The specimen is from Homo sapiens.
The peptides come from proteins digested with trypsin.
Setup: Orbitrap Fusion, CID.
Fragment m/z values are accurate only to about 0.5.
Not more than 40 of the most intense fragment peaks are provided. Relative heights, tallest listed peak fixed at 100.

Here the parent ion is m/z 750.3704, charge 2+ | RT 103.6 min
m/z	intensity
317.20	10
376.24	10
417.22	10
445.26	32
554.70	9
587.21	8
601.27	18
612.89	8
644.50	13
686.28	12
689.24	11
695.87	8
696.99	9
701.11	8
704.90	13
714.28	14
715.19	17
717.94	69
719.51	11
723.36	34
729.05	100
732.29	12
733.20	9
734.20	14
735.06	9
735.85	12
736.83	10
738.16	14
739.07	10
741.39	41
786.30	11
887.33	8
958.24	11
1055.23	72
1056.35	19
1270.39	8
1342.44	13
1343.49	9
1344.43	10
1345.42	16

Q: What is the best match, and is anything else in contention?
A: (+229.16)-SQPPFTMC(+57.02)FR
Certainty: secure

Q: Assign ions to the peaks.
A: b1 (317.20); a2 (417.22); b2 (445.26); y5 (714.28); prec-H2O++ (741.39); b5 (786.30); b6 (887.33); y7 (958.24); y8 (1055.23); y8 13C (1056.35)

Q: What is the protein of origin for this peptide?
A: FERM domain-containing protein 5 (FRMD5, Q7Z6J6), residues 84 to 93.

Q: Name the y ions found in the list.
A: y5, y7 and y8.

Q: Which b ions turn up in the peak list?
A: b1, b2, b5 and b6.